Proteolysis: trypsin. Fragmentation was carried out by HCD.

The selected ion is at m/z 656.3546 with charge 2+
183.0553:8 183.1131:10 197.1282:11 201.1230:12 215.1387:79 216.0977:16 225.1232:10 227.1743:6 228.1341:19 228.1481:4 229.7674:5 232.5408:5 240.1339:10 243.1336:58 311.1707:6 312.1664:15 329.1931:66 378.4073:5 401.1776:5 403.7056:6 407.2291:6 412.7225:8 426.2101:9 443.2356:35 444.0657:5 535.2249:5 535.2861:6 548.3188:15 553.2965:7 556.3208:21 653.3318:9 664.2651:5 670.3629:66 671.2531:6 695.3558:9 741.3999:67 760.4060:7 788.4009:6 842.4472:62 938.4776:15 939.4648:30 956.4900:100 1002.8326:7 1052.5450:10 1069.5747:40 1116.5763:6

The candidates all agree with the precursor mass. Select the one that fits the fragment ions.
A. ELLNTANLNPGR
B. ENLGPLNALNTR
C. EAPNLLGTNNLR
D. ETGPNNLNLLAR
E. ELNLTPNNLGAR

A

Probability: 99%
Fragment ions:
- 956.4900: y9
- 215.1387: a2
- 741.3999: y7
- 670.3629: y6
- 329.1931: y3
- 842.4472: y8
- 243.1336: b2
- 1069.5747: y10
- 443.2356: y4
- 939.4648: y9-NH3
- 556.3208: y5
- 228.1341: int. LN
- 216.0977: int. NT
- 938.4776: y9-H2O
- 312.1664: y3-NH3
- 225.1232: b2-H2O
- 1052.5450: y10-NH3
- 653.3318: y6-NH3
- 426.2101: y4-NH3
- 412.7225: y8-H2O++
- 553.2965: b5-H2O
- 535.2861: y10++
- 227.1743: int. LL
- 401.1776: int. NTAN